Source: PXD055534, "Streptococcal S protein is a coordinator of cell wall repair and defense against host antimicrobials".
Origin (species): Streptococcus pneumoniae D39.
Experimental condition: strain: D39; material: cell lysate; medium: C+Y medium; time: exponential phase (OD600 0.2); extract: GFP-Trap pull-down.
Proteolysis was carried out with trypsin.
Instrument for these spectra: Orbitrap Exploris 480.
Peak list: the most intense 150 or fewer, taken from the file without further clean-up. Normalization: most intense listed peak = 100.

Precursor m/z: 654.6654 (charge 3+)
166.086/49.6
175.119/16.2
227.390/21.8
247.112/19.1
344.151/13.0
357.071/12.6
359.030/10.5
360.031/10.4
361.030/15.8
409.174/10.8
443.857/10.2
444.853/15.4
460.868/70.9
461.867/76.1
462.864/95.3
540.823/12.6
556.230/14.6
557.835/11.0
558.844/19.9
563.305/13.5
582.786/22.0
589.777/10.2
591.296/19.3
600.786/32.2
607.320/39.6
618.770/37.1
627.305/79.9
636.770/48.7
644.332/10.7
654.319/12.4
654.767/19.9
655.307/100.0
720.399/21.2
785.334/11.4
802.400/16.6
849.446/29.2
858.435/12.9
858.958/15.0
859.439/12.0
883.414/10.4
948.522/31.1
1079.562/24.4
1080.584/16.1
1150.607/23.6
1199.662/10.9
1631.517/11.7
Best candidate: VM(ox)IVTDHAMVELGFLDR
Confidence in the match: 0.99
Modified residues: oxidation on M2
Elemental formula: C86H140N22O26S2
Cleavages seen: 9 of 16
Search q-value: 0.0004
Source protein: Aldehyde-alcohol dehydrogenase (adhE, A0A0H2ZM56)
Species: Streptococcus pneumoniae
Observed mass: 1960.974 Da
Stretches of unproven order: V1-M2, I3-D6, G13-D16
Assigned peaks: y5 607.320 | y8 948.522 | y7 849.446 | y9 1079.562 | y10 1150.607 | y6 720.399 | b2 247.112 | y1 175.119 | y15^2 858.435 | y11^2 644.332